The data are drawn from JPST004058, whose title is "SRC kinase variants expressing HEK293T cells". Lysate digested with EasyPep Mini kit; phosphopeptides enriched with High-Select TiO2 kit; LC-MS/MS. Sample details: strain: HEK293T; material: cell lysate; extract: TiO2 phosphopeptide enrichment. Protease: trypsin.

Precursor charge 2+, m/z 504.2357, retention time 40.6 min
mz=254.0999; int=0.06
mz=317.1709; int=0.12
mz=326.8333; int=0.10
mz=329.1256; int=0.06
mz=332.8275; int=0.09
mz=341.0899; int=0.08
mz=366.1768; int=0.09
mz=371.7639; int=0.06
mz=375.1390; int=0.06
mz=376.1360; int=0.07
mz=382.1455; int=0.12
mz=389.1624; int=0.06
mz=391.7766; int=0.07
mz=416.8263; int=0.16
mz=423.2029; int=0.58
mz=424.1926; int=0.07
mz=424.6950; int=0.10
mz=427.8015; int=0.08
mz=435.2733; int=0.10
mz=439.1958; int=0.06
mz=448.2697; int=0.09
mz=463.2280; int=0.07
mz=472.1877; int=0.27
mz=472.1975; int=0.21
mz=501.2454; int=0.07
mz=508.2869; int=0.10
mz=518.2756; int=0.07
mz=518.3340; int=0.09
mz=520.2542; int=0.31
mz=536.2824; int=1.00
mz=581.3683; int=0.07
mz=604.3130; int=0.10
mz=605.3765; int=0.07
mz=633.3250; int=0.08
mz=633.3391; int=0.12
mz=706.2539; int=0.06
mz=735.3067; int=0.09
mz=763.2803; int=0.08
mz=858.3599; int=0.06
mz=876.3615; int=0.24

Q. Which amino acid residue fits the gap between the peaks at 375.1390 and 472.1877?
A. The peaks are 97.0487 apart, matching proline (P) with residue mass 97.0528.

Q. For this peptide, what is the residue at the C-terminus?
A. L/I = leucine or isoleucine.

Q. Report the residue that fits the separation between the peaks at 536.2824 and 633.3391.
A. It works out to 97.0567, which fits proline (P) (residue mass 97.0528).

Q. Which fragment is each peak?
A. 375.1390 (y2 +Y(+79.97)L), 472.1877 (y3 +P), 423.2029 (b4), 536.2824 (b5 +I), 633.3391 (b6 +P), 317.1709 (b6^2+), 876.3615 (b7 +Y(+79.97)), 518.2756 (b5-H2O), 858.3599 (b7-H2O), 508.2869 (a5), 341.0899 (int PY(+79.97)), 366.1768 (int LHD)

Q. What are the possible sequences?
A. GLHDIPY(+79.97)L
ID confidence: fairly confident, 95%
Other possibilities: none

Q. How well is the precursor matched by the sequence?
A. A theoretical m/z of 504.2335 puts the error at +4.3 ppm.

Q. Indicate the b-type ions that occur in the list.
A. b4, b5, b6 and b7.

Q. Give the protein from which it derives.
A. Transcription elongation factor A protein-like 3 (TCEAL3, Q969E4), residues 193 to 200 (shared; other genes: 1).